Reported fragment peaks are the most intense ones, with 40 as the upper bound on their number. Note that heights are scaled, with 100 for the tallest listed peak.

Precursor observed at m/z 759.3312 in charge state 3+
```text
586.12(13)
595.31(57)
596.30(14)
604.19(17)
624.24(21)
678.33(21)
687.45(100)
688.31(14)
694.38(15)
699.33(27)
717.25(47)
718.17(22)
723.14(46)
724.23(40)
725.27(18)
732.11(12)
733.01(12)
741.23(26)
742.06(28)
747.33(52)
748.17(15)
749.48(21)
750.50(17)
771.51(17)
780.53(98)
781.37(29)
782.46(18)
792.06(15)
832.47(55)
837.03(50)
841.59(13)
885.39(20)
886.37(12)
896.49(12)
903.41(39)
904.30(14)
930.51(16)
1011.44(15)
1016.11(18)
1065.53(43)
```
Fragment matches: y12++ 687.45; y13++ 780.53; y5 595.31; b15-H2O++ 832.47; y14++ 837.03; b7 717.25; b19++ 1065.53; b8 903.41; b7-H2O 699.33; b7 M+1 718.17; b8-H2O 885.39; b18++ 1016.11; b6 604.19; y9 1011.44; y6 694.38; b14++ 792.06; b8 M+1 904.30; y5 M+1 596.30; b6-H2O 586.12; b15++ 841.59; y8 896.49; b8-H2O M+1 886.37
Peptide call: SADGSWLWC[Carbamidomethyl]TTDDSVYDAVK
How sure: 90%
PTMs: carbamidomethylation on C9
Elemental formula: C99H142N24O36S
Theoretical neutral mass: 2274.9739 Da
Intensity explained: 63%
Bonds covered: 9 of 19
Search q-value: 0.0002
Order not fixed by the main ion series: S1-W6, C9-T11, D13-S14, Y16-A18

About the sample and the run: The digesting enzyme was trypsin. Fragmentation method: CID. MS2 resolution: low (0.5 m/z tolerance).